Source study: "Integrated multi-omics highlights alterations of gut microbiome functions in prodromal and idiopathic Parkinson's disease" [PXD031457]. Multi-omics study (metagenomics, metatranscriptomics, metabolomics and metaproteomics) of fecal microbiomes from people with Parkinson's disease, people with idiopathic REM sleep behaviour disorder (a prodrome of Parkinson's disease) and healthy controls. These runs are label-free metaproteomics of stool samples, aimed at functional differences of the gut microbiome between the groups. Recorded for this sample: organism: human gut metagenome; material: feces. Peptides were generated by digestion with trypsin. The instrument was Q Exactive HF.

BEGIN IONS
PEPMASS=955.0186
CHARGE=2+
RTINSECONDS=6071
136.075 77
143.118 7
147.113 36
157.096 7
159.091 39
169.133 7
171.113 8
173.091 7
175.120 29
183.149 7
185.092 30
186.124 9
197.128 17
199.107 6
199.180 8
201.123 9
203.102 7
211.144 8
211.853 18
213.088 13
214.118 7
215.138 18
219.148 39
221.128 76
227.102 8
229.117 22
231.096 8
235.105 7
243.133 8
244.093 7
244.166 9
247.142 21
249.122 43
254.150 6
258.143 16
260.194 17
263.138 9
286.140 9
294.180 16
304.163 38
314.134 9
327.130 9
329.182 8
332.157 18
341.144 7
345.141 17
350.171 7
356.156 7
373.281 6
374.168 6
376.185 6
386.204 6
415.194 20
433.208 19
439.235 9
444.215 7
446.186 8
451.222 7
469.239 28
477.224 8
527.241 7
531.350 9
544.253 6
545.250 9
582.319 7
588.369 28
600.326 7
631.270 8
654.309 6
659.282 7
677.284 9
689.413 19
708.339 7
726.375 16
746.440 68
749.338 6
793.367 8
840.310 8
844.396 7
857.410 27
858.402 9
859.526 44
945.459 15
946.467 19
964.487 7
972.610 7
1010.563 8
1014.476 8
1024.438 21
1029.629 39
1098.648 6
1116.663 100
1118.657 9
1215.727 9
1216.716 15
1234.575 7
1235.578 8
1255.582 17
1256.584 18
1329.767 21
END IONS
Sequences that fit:
1. TFTTENVSGIIGTGGTILK (confidence 99%)
Theoretical neutral mass: 1908.0204 Da
Explained intensity: 41%
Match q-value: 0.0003
Observed mass: 1908.023 Da
Residues the ladder does not order: T1-F2, G15-T16
Peak labels:
147.113,y1
221.128,a2
249.122,b2
258.143,internal SGI
260.194,y2
327.130,internal TEN-H2O
329.182,internal IGTG
332.157,b3-H2O
345.141,internal TEN
350.171,b3
373.281,y3
433.208,b4-H2O
446.186,internal TTEN
451.222,b4
531.350,y5
588.369,y6
677.284,b6-NH3
689.413,y7
746.440,y8
793.367,b7
859.526,y9
972.610,y10
1029.629,y11
1098.648,y12-H2O
1116.663,y12
1215.727,y13
1329.767,y14